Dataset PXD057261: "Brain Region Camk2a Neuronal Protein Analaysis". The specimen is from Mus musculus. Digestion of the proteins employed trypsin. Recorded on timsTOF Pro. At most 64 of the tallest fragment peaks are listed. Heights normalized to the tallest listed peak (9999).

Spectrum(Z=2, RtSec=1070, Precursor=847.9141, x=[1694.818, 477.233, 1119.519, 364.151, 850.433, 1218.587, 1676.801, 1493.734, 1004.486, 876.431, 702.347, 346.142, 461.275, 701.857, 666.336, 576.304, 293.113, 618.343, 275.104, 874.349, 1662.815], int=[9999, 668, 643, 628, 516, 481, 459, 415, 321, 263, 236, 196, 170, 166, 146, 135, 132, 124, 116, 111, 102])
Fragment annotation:
mz,ion
618.343,y5
876.431,y7
1004.486,y8
1119.519,y9
1218.587,y10
666.336,y11^2
701.857,y12^2
293.113,b2
364.151,b3
477.233,b4
576.304,b5
275.104,b2-18
346.142,b3-18
1694.818,prec
ID: [Formyl]-YTALVDQEEKEDVK (85%); or something unlisted (15%)
Modifications: formylation on the N-terminus
Error: +5.3 ppm
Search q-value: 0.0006
Neutral mass: 1693.814 Da
Stretches of unproven order: Y1-T2, K10-K14